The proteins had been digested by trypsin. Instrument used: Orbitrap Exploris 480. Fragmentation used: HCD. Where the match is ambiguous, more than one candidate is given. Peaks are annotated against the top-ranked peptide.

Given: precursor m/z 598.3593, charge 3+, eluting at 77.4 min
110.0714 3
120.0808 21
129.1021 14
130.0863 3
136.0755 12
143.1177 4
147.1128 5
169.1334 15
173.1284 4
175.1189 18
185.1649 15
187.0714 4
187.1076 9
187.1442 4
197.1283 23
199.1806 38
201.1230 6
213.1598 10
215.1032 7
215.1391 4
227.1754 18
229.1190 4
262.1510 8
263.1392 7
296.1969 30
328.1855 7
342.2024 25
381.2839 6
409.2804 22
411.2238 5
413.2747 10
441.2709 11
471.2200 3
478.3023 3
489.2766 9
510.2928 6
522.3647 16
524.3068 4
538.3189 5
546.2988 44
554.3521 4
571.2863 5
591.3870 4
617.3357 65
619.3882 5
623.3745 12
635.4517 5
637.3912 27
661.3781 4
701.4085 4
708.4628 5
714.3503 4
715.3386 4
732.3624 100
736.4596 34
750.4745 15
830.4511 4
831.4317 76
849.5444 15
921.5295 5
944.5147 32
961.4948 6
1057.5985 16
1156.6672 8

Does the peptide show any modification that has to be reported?
No modification to report.

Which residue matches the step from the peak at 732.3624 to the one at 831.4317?
Gap: 99.0693 | Match: valine (V) | Residue mass: 99.0684

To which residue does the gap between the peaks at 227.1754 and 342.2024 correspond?
The peaks are 115.0270 apart, matching aspartate (D) with residue mass 115.0269.

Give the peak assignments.
732.3624 = y7 | 831.4317 = y8 | 617.3357 = y6 | 546.2988 = y5 | 199.1806 = a2 | 736.4596 = b7 | 944.5147 = y9 | 296.1969 = internal-VPV | 637.3912 = b6 | 342.2024 = b3 | 197.1283 = internal-VP | 409.2804 = internal-PVVL | 227.1754 = b2 | 175.1189 = y1 | 1057.5985 = y10 | 522.3647 = internal-PVVLI | 185.1649 = internal-VL-CO | 849.5444 = b8 | 169.1334 = internal-VP-CO | 441.2709 = b4 | 213.1598 = internal-VL | 413.2747 = a4 | 187.1076 = internal-DV-CO | 489.2766 = y4 | 1156.6672 = y11 | 262.1510 = y2 | 328.1855 = internal-LDV | 215.1032 = internal-DV | 201.1230 = internal-LS | 538.3189 = b5 | 411.2238 = internal-DVPV | 708.4628 = a7 | 173.1284 = internal-LS-CO | 714.3503 = y7-H2O | 187.0714 = internal-DA | 229.1190 = internal-LD | 715.3386 = y7-NH3

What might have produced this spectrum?
LLDVPVVLIVDAGNLSR [fairly confident]

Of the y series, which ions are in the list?
y1, y2, y4, y5, y6, y7, y8, y9, y10 and y11.

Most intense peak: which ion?
m/z: 732.3624 | Ion: y7 | Description: the last 7 residues (DAGNLSR), charge 1+

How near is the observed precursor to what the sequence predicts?
Computed m/z 598.3559, giving +5.7 ppm error.